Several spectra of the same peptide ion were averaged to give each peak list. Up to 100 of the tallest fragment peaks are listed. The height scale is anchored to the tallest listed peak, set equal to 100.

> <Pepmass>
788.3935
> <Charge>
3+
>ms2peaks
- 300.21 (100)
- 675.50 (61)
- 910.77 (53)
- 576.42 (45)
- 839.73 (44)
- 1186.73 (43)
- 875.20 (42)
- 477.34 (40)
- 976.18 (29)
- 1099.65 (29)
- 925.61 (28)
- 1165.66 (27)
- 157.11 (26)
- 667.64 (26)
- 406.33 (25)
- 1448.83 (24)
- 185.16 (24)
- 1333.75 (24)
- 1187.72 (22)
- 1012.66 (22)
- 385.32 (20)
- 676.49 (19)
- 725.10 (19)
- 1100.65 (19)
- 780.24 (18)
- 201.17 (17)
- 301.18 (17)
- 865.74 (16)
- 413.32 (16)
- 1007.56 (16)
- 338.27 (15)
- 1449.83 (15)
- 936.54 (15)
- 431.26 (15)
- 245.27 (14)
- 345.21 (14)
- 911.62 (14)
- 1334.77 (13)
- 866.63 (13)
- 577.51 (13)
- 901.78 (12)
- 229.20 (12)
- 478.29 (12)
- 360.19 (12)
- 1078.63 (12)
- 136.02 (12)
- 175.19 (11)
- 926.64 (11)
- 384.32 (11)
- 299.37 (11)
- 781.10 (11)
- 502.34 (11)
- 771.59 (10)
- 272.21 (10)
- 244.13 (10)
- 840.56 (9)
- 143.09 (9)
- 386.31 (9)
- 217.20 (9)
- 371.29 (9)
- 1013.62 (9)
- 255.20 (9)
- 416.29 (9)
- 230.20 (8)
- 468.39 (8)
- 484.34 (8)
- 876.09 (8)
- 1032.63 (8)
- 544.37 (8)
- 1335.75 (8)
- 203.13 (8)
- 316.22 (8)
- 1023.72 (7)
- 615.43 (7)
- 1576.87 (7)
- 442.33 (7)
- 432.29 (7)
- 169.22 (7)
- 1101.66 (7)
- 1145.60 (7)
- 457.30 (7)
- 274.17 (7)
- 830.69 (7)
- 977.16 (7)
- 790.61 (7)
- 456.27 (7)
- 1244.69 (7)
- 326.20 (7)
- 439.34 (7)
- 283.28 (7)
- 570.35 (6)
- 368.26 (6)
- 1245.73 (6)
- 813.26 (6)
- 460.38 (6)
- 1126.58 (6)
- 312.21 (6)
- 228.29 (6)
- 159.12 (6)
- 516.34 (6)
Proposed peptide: LADLMAATQDFSSSHIVVAGSSR (very strong)
Modifications: none; Chemical formula: C100H163N29O35S; Calculated monoisotopic mass: 2362.1587 Da; Intensity explained: 60%; Stretches of unproven order: L1-A2, H15-I16, G20-S22
Peak identities: y1 175.19, b2 185.16, y2-NH3 245.27, a3 272.21, b3 300.21, y7++ 338.27, a4 385.32, y4 406.33, b4 413.32, y5-NH3 460.38, y5 477.34, y5 isotope 478.29, b5 544.37, y6 576.42, y6 isotope 577.51, b6 615.43, y13++ or b13-H2O++ 667.64, y7 675.50, y14++ 725.10, y16-H2O++ 830.69, y16++ 839.73, y17++ 875.20, y18++ 910.77, y9 925.61, y9 isotope 926.64, y19++ 976.18, y10 1012.66, y10 isotope 1013.62, y20-H2O++ 1023.72, y20++ 1032.63, y11 1099.65, y11 isotope 1100.65, y12 1186.73, y12 isotope 1187.72, y13 1333.75, y13 isotope 1334.77, y14 1448.83, y14 isotope 1449.83, y15 1576.87

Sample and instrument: The sample derives from Zea mays. Fragmentation used: HCD. Fragment m/z values are accurate only to about 0.5.